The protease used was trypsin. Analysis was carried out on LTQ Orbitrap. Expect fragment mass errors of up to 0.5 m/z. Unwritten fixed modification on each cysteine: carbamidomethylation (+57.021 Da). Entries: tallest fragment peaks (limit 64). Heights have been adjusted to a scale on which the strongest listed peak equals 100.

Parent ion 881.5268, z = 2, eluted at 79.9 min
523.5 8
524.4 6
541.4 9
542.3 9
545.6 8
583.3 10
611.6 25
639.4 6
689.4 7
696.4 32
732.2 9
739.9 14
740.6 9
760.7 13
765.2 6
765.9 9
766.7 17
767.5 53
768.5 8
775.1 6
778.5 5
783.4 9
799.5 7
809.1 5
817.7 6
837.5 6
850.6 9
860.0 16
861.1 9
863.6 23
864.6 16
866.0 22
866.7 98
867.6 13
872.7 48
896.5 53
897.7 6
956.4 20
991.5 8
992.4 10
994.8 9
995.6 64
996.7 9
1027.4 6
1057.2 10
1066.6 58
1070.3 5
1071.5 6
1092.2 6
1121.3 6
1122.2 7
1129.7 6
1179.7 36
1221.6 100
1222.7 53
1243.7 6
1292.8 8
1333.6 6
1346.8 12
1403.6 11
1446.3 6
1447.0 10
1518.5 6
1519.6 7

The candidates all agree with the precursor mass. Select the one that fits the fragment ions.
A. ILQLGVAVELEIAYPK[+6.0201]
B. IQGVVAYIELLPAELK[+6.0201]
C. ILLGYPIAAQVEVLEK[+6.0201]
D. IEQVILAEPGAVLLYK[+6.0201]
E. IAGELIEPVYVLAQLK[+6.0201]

Choice D (IEQVILAEPGAVLLYK[+6.0201]). The matched b and y ions number 1 for A, 2 for B, 3 for C, 15 for D and 4 for E.

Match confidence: very strong
Fragment ions:
542.3 y4
866.7 y8
995.6 y9
1066.6 y10
1179.7 y11
1292.8 y12
760.7 y14²⁺
583.3 b5
696.4 b6
767.5 b7
896.5 b8
872.7 precursor-H2O²⁺
768.5 b7 iso1
867.6 y8 iso1
897.7 b8 iso1
996.7 y9 iso1